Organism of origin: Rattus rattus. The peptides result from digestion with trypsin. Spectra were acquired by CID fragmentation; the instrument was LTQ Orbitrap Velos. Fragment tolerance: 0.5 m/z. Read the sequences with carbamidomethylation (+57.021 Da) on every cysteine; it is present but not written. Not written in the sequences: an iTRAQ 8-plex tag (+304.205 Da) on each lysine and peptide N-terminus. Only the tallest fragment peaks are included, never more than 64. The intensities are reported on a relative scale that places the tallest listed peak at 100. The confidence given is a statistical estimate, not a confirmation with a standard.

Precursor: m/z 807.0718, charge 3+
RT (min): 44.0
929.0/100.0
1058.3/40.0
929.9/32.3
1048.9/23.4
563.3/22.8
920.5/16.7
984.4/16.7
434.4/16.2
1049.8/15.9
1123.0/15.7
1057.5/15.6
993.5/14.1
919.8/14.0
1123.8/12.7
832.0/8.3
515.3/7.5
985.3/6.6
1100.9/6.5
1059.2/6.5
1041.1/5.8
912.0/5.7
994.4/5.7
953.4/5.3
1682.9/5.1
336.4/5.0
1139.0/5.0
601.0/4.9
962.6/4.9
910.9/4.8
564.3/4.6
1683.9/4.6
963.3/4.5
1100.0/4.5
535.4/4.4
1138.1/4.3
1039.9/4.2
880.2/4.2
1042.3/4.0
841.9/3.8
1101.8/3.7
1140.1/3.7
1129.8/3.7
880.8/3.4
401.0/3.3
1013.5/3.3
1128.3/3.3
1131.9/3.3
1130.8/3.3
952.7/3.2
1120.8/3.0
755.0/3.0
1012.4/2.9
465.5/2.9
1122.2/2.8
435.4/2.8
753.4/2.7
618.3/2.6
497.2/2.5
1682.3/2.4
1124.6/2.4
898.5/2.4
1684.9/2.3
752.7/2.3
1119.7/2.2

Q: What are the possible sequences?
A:
1. EEPPGTFSVIEEERPQDR (99%)

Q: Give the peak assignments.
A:
y4	515.3
y5^2	336.4
y7^2	465.5
y8	1058.3
y14^2	832.0
y16^2	929.0
y17^2	993.5
b1	434.4
b2	563.3
b17^2	1123.0
y4-18	497.2
y17-18^2	984.4
b16-17^2	1057.5
a2	535.4
b1+i	435.4
b2+i	564.3
y8+i	1059.2

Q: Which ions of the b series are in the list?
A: b1, b2 and b17.